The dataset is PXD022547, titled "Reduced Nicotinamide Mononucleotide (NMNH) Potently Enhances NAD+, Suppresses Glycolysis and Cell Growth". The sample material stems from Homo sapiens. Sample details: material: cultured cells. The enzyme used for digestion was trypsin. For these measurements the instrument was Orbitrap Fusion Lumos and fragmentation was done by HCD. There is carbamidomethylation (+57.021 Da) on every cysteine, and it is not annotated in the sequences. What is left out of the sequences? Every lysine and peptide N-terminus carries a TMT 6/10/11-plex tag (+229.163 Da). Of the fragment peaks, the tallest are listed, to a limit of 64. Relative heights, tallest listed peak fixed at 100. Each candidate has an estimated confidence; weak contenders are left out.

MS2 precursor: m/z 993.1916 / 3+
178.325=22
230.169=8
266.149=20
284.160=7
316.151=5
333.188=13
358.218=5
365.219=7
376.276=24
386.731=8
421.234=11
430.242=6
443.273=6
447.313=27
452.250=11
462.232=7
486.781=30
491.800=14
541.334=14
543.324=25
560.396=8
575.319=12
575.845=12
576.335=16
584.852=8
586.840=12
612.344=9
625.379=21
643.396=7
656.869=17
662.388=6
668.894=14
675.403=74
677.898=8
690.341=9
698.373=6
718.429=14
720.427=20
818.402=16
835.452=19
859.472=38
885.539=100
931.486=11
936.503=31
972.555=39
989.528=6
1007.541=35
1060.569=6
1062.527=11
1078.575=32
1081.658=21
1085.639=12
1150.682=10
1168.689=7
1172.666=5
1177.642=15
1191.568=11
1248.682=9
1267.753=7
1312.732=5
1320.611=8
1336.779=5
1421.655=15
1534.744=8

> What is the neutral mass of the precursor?
The value is 2976.553 Da, the product of (m/z − 1.00728) and 3.

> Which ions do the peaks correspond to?
333.19: y_3+ +TGR
462.23: y_4+ +E
575.32: y_5+ +L
690.34: y_6+ +D
818.40: y_7+ +Q
931.49: y_8+ +L
1062.53: y_9+ +M
1191.57: y_10+ +E
1320.61: y_11+ +E
1421.66: y_12+ +T
1534.74: y_13+ +I
643.40: b_4+
859.47: b_6+ +SE
972.56: b_7+ +L
1085.64: b_8+ +L
1172.67: b_9+ +S
1312.73: b_11-H2O+
230.17: tag ion

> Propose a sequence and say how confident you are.
  QITASELLSSAIITEEMLQDLETGR [0.99]
Probably co-isolated: AQFVPLPVSVSVEFAVAATDCIAK [z=3] - y_1+ 376.28, y_2+ 447.31, y_3+ 560.40, b_3+ 576.34, b_4+ 675.40, y_4+ 720.43, y_5+ 835.45, b_6+ 885.54, y_6+ 936.50, y_7+ 1007.54, y_8+ 1078.58, b_8+ 1081.66, b_9+ 1168.69, y_9+ 1177.64, y_10+ 1248.68, b_10+ 1267.75